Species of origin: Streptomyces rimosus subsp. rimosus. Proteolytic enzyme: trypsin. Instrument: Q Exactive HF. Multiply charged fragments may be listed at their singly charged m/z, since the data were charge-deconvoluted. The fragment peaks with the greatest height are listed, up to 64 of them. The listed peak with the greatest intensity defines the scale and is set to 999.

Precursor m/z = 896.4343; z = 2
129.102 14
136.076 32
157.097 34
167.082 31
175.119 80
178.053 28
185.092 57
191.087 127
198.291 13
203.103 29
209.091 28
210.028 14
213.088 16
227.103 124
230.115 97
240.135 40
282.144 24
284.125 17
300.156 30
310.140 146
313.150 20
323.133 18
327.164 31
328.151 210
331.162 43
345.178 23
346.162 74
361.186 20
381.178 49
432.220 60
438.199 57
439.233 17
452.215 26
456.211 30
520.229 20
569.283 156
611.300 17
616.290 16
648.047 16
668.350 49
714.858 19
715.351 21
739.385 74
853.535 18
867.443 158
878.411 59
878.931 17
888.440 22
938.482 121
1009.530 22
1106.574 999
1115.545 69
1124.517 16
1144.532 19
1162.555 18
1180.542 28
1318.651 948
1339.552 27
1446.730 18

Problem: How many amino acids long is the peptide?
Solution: 18 residues long.

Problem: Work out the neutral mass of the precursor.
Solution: 1790.854 Da, calculated as (m/z − 1.00728) × 2.

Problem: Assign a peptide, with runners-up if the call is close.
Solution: [Acetyl]-TTTQPDPAAGAAVHAADR (prob. 0.99)

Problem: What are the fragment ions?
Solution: 175.12 is y1; 185.09 is internal-PD-28; 203.10 is internal-TT; 213.09 is internal-PD; 227.10 is b2-18; 230.12 is internal-TQ; 240.14 is internal-PAA; 284.13 is internal-DPA; 310.14 is internal-PDP; 313.15 is internal-TTQ-18; 328.15 is b3-18; 331.16 is internal-TTQ; 346.16 is b3; 361.19 is y3; 381.18 is internal-PDPA; 432.22 is y4; 438.20 is internal-QPDP; 439.23 is internal-PAAGAA; 452.22 is internal-PDPAA; 456.21 is b4-18; 569.28 is y5; 611.30 is y13(2+); 668.35 is y6; 714.86 is y15-18(2+); 715.35 is y15-17(2+); 739.39 is y7; 867.44 is y9; 938.48 is y10; 1009.53 is y11; 1106.57 is y12; 1124.52 is b12; 1318.65 is y14; 1446.73 is y15

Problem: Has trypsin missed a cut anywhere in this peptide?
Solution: Zero.

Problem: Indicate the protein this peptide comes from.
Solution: 5-aminovalerate aminotransferase DavT (davT2, A0ABY3Z3T2), residues 2 to 19.

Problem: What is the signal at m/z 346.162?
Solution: m/z 346.162 = b3; the first 3 residues (TTT), charge 1+.